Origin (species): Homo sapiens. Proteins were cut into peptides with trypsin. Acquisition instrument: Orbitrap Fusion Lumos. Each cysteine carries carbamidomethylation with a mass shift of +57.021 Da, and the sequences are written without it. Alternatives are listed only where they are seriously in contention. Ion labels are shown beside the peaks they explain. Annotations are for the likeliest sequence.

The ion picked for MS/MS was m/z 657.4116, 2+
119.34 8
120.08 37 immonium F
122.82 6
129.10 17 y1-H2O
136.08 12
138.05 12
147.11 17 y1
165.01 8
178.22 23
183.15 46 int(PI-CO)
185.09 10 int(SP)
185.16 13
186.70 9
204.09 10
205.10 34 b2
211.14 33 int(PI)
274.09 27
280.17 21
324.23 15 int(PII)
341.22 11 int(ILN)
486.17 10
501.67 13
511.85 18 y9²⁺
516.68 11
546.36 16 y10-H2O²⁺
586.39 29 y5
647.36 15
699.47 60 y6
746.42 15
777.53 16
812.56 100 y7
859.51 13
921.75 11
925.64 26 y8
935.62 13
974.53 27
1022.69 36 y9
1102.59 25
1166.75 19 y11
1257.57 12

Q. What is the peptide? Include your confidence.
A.
1. FGSPIIILNLVK - 0.99

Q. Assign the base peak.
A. m/z 812.56 is y7: the last 7 residues (IILNLVK), charge 1+.